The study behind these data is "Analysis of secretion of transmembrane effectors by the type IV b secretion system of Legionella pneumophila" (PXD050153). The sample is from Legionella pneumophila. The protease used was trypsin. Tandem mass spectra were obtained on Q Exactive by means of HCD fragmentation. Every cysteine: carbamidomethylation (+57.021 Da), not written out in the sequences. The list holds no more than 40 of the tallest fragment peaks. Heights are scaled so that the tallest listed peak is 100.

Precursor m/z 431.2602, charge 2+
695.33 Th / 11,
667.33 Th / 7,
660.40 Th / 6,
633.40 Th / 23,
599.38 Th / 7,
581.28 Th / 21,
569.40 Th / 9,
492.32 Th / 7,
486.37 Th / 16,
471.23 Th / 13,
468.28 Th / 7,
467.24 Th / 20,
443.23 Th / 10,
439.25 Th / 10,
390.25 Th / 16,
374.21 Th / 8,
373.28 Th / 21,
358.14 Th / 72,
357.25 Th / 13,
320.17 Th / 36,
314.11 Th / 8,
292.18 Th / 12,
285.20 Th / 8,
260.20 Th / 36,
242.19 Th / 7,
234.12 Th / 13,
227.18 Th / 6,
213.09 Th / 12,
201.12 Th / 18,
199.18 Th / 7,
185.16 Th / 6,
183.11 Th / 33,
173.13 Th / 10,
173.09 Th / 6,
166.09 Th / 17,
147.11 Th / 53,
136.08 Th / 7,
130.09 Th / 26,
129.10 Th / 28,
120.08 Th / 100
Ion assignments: 147.11 is y1, 260.20 is y2, 373.28 is y3, 486.37 is y4, 633.40 is y5, 129.10 is y1-18, 130.09 is y1-17, 242.19 is y2-18, 569.40 is y5-64, 358.14 is b3-18, 471.23 is b4-18, 201.12 is a2, 374.21 is int M(ox)II
Rank 1: EVM(ox)IIIK (near certain, 99%)
Mods: oxidation on M3
Elemental formula: C39H72N8O11S
Share of listed intensity explained: 44%
Cleavages seen: 5 of 6
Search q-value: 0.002
Precursor neutral mass: 860.506 Da
Order not shown by the fragments: E1-V2